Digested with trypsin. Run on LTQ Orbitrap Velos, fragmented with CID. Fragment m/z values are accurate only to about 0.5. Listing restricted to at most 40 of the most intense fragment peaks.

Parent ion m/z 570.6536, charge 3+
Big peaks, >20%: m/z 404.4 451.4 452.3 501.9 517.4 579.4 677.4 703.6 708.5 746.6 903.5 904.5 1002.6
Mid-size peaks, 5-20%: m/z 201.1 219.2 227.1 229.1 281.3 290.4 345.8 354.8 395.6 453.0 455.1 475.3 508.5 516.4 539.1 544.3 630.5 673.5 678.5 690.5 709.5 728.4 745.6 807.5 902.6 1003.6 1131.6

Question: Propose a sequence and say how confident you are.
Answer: (itraq8)-VASDPEVEQK(itraq8) [0.99]

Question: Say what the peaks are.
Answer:
290.4 y2(2+)
354.8 y3(2+)
404.4 b1
451.4 y1
475.3 b2
501.9 b7(2+)
508.5 y6-H2O(2+)
517.4 y6(2+)
544.3 b3-H2O
579.4 y2
630.5 b9(2+)
677.4 b4
678.5 b4+i
690.5 y3-H2O
708.5 y3
709.5 y3+i
807.5 y4
903.5 b6
904.5 b6+i
1002.6 b7
1003.6 b7+i
1131.6 b8